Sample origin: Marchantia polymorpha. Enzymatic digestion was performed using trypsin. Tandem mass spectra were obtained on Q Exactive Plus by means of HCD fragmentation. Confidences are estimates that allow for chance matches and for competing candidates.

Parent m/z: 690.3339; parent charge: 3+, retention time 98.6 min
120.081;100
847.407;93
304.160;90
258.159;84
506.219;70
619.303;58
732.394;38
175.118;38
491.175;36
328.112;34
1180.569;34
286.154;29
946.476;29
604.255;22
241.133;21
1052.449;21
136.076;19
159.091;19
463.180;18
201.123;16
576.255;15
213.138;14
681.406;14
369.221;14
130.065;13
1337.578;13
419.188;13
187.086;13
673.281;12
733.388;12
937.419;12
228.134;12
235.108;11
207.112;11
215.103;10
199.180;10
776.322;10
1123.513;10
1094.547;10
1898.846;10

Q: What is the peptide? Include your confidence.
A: {"WVPDDYISFVDLLSDER": 0.99}

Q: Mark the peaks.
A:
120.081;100 [imm(F)]
847.407;93 [y(7)]
304.160;90 [y(2)]
258.159;84 [a(2)]
506.219;70 [y(4)]
619.303;58 [y(5)]
732.394;38 [y(6)]
175.118;38 [y(1)]
491.175;36 [int. PDDY]
328.112;34 [int. PDD]
1180.569;34 [y(10)]
286.154;29 [b(2)]
946.476;29 [y(8)]
604.255;22 [int. PDDYI]
241.133;21 [?]
1052.449;21 [?]
136.076;19 [imm(Y)]
159.091;19 [imm(W)]
463.180;18 [?]
201.123;16 [int. IS]
576.255;15 [?]
213.138;14 [?]
681.406;14 [?]
369.221;14 [?]
130.065;13 [?]
1337.578;13 [b(11)]
419.188;13 [y(3)]
187.086;13 [?]
673.281;12 [?]
733.388;12 [?]
937.419;12 [?]
228.134;12 [?]
235.108;11 [int. SF]
207.112;11 [int. SF-CO]
215.103;10 [int. VD]
199.180;10 [?]
776.322;10 [b(6)]
1123.513;10 [b(9)]
1094.547;10 [?]
1898.846;10 [?]

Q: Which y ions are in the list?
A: y1, y2, y3, y4, y5, y6, y7, y8 and y10.